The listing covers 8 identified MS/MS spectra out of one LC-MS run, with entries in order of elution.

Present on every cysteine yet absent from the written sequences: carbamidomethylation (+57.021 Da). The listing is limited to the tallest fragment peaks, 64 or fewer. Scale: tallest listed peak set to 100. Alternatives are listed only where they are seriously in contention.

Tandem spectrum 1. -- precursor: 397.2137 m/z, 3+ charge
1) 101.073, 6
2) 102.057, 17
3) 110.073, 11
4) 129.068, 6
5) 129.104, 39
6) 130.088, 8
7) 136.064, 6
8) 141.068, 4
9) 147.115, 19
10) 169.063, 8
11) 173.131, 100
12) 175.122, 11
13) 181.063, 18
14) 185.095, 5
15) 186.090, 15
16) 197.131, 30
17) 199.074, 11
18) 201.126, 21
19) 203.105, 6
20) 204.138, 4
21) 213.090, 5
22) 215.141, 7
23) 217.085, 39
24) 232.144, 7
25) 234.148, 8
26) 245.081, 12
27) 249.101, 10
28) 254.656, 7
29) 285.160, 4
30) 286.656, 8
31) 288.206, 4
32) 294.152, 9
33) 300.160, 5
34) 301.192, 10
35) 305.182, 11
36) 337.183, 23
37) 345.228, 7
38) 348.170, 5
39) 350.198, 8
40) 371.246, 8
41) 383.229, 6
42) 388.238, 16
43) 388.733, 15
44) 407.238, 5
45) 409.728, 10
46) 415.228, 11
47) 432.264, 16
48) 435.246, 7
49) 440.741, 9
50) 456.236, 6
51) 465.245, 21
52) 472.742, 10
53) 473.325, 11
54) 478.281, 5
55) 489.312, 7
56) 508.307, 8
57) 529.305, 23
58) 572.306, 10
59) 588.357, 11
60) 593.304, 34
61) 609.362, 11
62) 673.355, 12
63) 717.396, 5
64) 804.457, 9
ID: ELETEDGLRK (90%)
Mods: none; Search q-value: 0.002; Source protein: Regulatory protein RecX (recX, A0A7Z8D0J6); Residues: 63-72; Measured neutral mass: 1188.619 Da; Order taken from the database: E1-E3, G7-R9
Peak annotations:
129.104 → y1-H2O
465.245 → y8-H2O^2
147.115 → y1
102.057 → a1
588.357 → y5
473.325 → y4
409.728 → y7^2
130.088 → y1-NH3
350.198 → y6-H2O^2
215.141 → a2
717.396 → y6

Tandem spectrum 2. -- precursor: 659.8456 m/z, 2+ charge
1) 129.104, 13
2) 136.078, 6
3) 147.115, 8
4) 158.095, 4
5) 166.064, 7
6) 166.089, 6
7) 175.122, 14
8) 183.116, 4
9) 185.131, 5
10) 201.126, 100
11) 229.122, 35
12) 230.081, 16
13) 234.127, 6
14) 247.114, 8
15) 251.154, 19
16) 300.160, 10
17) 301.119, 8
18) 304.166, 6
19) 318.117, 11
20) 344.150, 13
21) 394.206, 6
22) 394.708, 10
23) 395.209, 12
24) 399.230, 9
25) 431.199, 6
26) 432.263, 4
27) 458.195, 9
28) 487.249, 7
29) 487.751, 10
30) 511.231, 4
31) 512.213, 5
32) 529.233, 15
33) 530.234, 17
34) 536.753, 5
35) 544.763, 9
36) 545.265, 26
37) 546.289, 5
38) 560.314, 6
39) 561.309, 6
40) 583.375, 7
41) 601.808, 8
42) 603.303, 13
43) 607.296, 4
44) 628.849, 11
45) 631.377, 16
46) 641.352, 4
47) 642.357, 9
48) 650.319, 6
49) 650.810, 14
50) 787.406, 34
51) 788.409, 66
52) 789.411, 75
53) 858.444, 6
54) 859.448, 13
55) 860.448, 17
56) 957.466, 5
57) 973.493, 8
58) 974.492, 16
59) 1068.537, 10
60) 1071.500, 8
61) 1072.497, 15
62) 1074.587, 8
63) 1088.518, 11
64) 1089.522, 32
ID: LHEETNAYLTK (90%)
Mods: none; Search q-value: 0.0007; Measured neutral mass: 1317.677 Da; Order taken from the database: E3-T10
Peak annotations:
251.154 → b2
603.303 → y10^2
129.104 → y1-H2O
1068.537 → y9
147.115 → y1
136.078 → immonium Y

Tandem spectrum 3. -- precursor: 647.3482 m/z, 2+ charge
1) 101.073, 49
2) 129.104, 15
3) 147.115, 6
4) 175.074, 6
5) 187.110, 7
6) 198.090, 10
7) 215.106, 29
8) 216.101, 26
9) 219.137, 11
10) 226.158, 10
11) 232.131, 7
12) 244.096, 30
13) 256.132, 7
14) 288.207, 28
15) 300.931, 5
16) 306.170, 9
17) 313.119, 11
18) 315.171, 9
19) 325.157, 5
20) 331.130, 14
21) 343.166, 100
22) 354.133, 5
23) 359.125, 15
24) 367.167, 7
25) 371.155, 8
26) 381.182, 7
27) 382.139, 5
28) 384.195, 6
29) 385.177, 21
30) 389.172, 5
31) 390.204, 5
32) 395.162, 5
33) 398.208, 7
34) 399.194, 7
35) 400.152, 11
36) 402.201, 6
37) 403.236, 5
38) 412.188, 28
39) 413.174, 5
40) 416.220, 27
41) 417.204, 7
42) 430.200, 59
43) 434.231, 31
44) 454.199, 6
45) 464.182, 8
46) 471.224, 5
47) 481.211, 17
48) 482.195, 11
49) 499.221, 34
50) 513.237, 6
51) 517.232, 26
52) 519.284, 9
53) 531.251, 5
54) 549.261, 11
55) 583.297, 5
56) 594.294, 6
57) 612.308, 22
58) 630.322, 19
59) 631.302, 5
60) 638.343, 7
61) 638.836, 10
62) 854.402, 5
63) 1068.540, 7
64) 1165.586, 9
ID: KPTIDYSVNEK (90%)
Mods: none; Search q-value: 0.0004; Measured neutral mass: 1292.682 Da; Order taken from the database: T3-I4, D5-V8, N9-E10
Peak annotations:
129.104 → y1-H2O
226.158 → b2
638.836 → p-NH3^2
1165.586 → y10
1068.540 → y9
638.343 → p-H2O^2
147.115 → y1
854.402 → y7
390.204 → y3
583.297 → y10^2

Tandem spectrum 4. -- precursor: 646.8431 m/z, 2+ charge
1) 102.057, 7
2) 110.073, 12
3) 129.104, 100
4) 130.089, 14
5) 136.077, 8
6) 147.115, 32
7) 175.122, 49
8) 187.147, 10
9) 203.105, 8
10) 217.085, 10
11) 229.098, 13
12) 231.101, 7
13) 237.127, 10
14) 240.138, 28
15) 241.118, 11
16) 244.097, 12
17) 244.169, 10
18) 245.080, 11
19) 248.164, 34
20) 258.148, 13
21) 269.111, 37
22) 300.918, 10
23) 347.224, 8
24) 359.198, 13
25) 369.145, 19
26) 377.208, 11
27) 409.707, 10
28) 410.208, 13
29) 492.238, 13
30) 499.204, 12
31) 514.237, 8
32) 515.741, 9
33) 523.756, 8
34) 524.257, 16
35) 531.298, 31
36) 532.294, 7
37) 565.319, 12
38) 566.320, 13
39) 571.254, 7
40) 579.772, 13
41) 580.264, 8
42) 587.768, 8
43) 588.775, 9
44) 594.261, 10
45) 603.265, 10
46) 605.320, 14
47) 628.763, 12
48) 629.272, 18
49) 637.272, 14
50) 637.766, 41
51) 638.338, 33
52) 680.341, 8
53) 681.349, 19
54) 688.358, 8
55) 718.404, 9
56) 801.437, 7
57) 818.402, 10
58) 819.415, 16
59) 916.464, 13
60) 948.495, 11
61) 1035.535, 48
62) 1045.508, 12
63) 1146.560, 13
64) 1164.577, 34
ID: KESTELLDETK (99%)
Mods: none; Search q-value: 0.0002; Measured neutral mass: 1291.672 Da; Order taken from the database: T4-E5
Peak annotations:
129.104 → y1-H2O
1035.535 → y9
1164.577 → y10
248.164 → y2
638.338 → p-NH3^2
147.115 → y1
240.138 → b2-H2O
130.089 → y1-NH3
605.320 → y5
492.238 → y4
916.464 → b8
258.148 → b2
1146.560 → b10
359.198 → y3-H2O
1045.508 → b9
241.118 → b2-NH3
377.208 → y3
948.495 → y8
718.404 → y6
688.358 → b6
801.437 → b7
102.057 → immonium E

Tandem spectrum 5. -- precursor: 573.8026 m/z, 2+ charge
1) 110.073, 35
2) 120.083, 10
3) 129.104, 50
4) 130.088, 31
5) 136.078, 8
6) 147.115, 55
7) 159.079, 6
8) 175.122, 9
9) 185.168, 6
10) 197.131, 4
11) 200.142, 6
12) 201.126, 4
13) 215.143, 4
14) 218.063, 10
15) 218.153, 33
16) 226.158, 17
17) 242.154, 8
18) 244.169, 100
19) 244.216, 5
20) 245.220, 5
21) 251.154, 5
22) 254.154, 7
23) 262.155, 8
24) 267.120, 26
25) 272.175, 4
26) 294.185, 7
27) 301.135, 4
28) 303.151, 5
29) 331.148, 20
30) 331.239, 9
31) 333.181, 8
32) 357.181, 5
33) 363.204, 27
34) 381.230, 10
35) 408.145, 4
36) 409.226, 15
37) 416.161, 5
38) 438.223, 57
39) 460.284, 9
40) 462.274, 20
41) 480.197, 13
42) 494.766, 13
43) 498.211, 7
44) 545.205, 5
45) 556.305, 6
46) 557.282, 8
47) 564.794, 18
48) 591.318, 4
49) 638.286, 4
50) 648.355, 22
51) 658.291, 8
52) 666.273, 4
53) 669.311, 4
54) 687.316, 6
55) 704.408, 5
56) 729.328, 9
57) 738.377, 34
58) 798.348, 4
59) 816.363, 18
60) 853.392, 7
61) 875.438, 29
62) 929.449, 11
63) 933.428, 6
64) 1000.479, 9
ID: GTIHYDELAK (99%)
Mods: none; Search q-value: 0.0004; Source protein: RNA polymerase sigma factor SigA (sigA, A0A2R8A0Q2); Residues: 27-36; Measured neutral mass: 1145.591 Da; Order taken from the database: G1-T2, Y5-D6
Peak annotations:
244.169 → a3
438.223 → y7^2
147.115 → y1
129.104 → y1-H2O
110.073 → immonium H
738.377 → y6
218.153 → y2
130.088 → y1-NH3
875.438 → y7
816.363 → b7
564.794 → p-H2O^2
409.226 → b4
494.766 → y8^2
929.449 → b8
381.230 → a4
460.284 → y4
331.239 → y3
1000.479 → b9
136.078 → immonium Y
254.154 → b3-H2O
159.079 → b2
687.316 → b6
200.142 → y2-H2O
251.154 → int(IH)
545.205 → int(HYDE)
416.161 → int(HYD)
201.126 → y2-NH3
408.145 → int(YDE)
215.143 → int(TI)
197.131 → int(TI-H2O)
301.135 → int(HY)
669.311 → b6-H2O
798.348 → b7-H2O

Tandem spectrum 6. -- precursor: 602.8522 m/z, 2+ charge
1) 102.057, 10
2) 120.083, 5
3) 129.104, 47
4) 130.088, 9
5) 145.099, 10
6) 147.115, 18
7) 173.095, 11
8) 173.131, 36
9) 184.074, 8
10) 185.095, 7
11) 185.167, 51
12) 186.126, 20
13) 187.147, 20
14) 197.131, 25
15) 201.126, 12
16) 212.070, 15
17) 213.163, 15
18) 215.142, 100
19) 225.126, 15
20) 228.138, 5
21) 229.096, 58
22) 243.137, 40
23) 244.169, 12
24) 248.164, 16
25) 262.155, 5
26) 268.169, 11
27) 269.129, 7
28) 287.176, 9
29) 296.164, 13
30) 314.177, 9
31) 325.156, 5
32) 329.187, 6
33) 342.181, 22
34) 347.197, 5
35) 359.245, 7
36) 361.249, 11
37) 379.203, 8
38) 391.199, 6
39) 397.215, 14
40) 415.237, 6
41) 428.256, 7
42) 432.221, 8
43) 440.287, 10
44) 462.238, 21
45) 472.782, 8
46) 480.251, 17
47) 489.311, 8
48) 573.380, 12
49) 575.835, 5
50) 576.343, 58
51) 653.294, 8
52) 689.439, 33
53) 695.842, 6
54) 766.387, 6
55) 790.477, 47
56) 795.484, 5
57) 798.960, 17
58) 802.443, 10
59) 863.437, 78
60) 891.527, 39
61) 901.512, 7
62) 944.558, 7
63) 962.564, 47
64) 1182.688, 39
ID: ELATTISQLTK (99%)
Mods: none; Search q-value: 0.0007; Source protein: DNA topoisomerase 4 subunit A (parC, A0AAW8RC34); Residues: 444-454; Measured neutral mass: 1203.690 Da; Order taken from the database: E1-L2, T5-I6
Peak annotations:
215.142 → a2
576.343 → y5
129.104 → y1-H2O
790.477 → y7
962.564 → y9
243.137 → b2
891.527 → y8
147.115 → y1
248.164 → y2
225.126 → b2-H2O
397.215 → b4-H2O
296.164 → b3-H2O
361.249 → y3
102.057 → a1
130.088 → y1-NH3
314.177 → b3
472.782 → y9-H2O^2
489.311 → y4
944.558 → y9-H2O
329.187 → int(ISQ)
Probable co-eluting peptide: NNLPIFDESR, 2+, precursor 602.81. Ions: b2 229.096, y2 262.155, b3 342.181, y3 391.199, y5 653.294, y6 766.387, y7 863.437

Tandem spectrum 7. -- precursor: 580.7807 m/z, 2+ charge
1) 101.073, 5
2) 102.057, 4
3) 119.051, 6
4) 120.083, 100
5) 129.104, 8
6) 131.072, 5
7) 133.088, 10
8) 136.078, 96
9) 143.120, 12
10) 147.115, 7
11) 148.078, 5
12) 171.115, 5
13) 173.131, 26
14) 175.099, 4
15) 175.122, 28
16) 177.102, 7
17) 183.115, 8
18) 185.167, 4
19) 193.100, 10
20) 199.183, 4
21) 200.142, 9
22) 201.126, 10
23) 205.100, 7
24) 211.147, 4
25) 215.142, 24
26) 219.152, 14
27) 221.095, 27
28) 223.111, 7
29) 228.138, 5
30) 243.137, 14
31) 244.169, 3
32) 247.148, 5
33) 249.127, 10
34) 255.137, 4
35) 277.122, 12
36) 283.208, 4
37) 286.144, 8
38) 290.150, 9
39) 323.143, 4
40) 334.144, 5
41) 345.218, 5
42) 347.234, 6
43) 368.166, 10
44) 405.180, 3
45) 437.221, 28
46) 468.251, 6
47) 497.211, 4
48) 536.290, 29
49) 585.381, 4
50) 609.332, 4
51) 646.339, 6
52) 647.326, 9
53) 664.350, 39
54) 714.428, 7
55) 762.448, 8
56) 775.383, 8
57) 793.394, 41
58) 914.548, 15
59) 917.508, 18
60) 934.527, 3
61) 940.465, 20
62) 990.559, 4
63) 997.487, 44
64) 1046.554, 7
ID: YGFEQVFDR (99%)
Mods: none; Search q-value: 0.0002; Measured neutral mass: 1159.547 Da; Order taken from the database: none
Peak annotations:
120.083 → immonium F
136.078 → immonium Y
997.487 → y8
793.394 → y6
664.350 → y5
536.290 → y4
437.221 → y3
175.122 → y1
221.095 → b2
940.465 → y7
219.152 → int(VF-CO)
277.122 → int(FE)
368.166 → b3
193.100 → a2
249.127 → int(FE-CO)
200.142 → int(QV-CO)
647.326 → y5-NH3
290.150 → y2
775.383 → y6-H2O
205.100 → int(GF)
646.339 → y5-H2O
101.073 → immonium Q
247.148 → int(VF)
228.138 → int(QV)
334.144 → int(GFE)
497.211 → b4
102.057 → immonium E
405.180 → int(FEQ)

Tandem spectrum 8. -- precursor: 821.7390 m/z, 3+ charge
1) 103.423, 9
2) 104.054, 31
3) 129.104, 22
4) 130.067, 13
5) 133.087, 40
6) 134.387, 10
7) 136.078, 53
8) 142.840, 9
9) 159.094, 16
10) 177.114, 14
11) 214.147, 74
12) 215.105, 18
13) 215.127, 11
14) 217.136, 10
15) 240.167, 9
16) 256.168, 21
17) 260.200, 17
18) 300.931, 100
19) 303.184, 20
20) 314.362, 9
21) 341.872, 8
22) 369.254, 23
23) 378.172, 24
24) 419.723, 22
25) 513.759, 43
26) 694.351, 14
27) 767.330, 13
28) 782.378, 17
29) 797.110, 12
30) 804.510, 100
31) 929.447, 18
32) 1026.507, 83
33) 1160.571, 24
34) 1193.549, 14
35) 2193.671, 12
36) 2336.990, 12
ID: VDYLDGEKWSLMPFDFMELK (90%)
Mods: none; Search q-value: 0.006; Source protein: Alpha,alpha-phosphotrehalase (treC, A0A7Z8D0K5); Residues: 280-299; Measured neutral mass: 2462.195 Da; Order taken from the database: V1-D2, L4-S10, L11-M12, D15-E18, L19-K20
Peak annotations:
1026.507 → y8
136.078 → immonium Y
513.759 → y8^2
104.054 → immonium M
378.172 → b3
129.104 → y1-H2O
215.105 → b2
929.447 → y7
782.378 → y6
260.200 → y2
159.094 → immonium W
1193.549 → b10

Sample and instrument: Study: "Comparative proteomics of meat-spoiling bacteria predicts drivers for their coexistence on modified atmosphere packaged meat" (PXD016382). The sample: material: bacterial cells; medium: meat simulation medium; time: exponential growth phase. Peptides were produced with trypsin as the protease. Acquisition: HCD on Q Exactive HF-X.